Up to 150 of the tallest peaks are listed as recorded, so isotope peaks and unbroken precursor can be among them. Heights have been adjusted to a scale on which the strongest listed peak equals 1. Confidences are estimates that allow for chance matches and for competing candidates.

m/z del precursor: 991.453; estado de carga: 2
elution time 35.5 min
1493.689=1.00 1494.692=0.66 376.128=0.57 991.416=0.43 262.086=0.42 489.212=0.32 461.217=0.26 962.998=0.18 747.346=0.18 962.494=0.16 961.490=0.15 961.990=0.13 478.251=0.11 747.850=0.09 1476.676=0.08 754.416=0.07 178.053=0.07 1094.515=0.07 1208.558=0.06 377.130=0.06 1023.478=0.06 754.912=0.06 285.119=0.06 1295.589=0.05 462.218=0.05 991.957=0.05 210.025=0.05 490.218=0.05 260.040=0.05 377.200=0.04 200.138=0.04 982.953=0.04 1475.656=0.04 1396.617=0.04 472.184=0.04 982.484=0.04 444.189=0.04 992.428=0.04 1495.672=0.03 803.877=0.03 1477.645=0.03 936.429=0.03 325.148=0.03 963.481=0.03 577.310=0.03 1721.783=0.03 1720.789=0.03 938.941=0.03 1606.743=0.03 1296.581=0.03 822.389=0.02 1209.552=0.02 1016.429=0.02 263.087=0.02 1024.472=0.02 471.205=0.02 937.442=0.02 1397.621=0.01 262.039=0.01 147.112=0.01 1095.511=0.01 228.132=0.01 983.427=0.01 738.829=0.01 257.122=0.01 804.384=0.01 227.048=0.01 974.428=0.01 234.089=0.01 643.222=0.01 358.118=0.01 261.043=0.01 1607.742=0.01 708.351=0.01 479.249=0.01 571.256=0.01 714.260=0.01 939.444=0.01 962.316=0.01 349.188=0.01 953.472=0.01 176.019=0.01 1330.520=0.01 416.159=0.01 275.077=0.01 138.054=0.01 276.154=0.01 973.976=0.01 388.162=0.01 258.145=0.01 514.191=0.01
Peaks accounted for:
  147.112 y1
  200.138 internal NI-CO
  228.132 internal NI
  234.089 a2
  258.145 y2-H2O
  262.086 b2
  263.087 b2+i
  275.077 internal C(cam)N
  276.154 y2
  358.118 b3-H2O
  376.128 b3
  377.130 b3+i
  377.200 y3
  388.162 internal C(cam)NI
  461.217 y4-NH3
  462.218 y4-NH3+i
  471.205 b4-H2O
  472.184 b4-NH3
  478.251 y4
  479.249 y4+i
  489.212 b4
  490.218 b4+i
  577.310 y5
  708.351 y6
  738.829 y14-NH3^2
  747.346 y14^2
  747.850 y14^2+i
  803.877 y15^2
  804.384 y15^2+i
  822.389 y7
  936.429 y8
  982.953 p-NH3^2
  1023.478 y9
  1024.472 y9+i
  1094.515 y10
  1095.511 y10+i
  1208.558 y11
  1209.552 y11+i
  1295.589 y12
  1296.581 y12+i
  1396.617 y13
  1397.621 y13+i
  1475.656 y14-H2O
  1476.676 y14-NH3
  1493.689 y14
  1494.692 y14+i
  1606.743 y15
  1607.742 y15+i
  1720.789 y16
  1721.783 y16+i
Putative peptide: TC(cam)NIPTSNASNNMVTTEK [99%]
Mods: carbamidomethylation on C2; Elemental formula: C78H132N24O32S2; Theoretical neutral mass: 1980.8881 Da; Backbone bonds with an ion: 16 of 17; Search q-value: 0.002; Protein's organism: Homo sapiens; Precursor neutral mass: 1980.891 Da; Cleavage: one end was not made by the enzyme; Order not fixed by the main ion series: T1-C2

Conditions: The sample analysed here came from Homo sapiens. Conditions of this sample: strain: HEK-293T; material: cells. The sample was digested using trypsin. Note that the data were acquired on Q Exactive with HCD fragmentation.